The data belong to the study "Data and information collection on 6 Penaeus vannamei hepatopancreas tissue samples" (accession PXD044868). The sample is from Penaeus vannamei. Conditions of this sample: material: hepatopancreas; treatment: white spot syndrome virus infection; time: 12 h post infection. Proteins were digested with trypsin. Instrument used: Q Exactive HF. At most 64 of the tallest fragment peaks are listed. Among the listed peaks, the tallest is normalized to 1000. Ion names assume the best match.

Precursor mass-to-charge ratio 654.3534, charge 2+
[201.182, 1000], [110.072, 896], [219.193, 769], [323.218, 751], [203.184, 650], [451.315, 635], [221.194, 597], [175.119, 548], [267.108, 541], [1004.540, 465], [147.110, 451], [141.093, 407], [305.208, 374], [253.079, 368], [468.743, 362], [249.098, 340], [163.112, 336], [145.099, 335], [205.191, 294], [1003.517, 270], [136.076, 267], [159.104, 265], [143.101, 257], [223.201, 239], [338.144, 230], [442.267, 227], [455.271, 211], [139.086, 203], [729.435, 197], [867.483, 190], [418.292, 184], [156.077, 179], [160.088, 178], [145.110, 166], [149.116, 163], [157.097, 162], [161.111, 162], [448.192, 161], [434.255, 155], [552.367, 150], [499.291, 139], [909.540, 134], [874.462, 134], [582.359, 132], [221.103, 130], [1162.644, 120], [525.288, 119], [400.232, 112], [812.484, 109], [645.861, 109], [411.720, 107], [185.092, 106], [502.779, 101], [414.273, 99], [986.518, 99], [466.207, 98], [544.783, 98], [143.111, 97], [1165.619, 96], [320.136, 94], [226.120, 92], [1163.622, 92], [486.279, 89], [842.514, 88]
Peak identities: 451.315 (y1 +K[iTRAQ8plex]) | 582.359 (y2 +M) | 729.435 (y3 +F) | 842.514 (y4 +I) | 267.108 (b2 +EH) | 338.144 (b3 +A) | 466.207 (b4 +Q) | 249.098 (b2-H2O) | 320.136 (b3-H2O) | 448.192 (b4-H2O) | 110.072 (H immonium)
ID: EHAQIFMK[iTRAQ8plex] - 99%
Molecular formula: C52[13C]7H94N15[15N]O15S
Share of listed intensity explained: 20%
Order taken from the database: E1-H2